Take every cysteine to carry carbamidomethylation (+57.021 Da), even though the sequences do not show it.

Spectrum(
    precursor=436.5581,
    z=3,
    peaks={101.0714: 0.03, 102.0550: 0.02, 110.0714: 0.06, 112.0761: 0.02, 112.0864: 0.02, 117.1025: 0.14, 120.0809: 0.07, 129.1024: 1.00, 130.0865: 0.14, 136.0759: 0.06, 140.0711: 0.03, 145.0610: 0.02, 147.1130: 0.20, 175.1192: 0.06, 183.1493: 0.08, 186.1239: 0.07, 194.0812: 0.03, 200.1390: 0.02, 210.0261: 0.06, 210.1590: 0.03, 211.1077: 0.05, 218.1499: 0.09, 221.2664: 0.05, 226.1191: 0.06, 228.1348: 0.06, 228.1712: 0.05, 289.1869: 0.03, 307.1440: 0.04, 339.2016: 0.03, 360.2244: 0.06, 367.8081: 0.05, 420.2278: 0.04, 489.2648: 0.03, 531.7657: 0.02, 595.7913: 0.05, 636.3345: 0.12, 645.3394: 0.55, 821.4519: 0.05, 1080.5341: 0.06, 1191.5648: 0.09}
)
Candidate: VQGSDGKFEAAAK
Match confidence: high, 99%
Elemental formula: C56H90N16O20
Mass error: +0.6 ppm
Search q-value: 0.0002
Peaks accounted for: 147.1130 y1 | 218.1499 y2 | 289.1869 y3 | 360.2244 y4 | 489.2648 y5 | 636.3345 y6 | 821.4519 y8 | 1080.5341 y11 | 228.1348 b2 | 129.1024 y1-H2O | 130.0865 y1-NH3 | 531.7657 y11-H2O++ | 1191.5648 y12-NH3 | 595.7913 y12-H2O++ | 211.1077 b2-NH3 | 200.1390 a2 | 101.0714 Imm-Q | 102.0550 Imm-E | 120.0809 Imm-F

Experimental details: Proteins were cut into peptides with trypsin. Source instrument: Orbitrap Fusion. Fragment peaks have been charge-reduced to 1+ wherever their charge could be determined.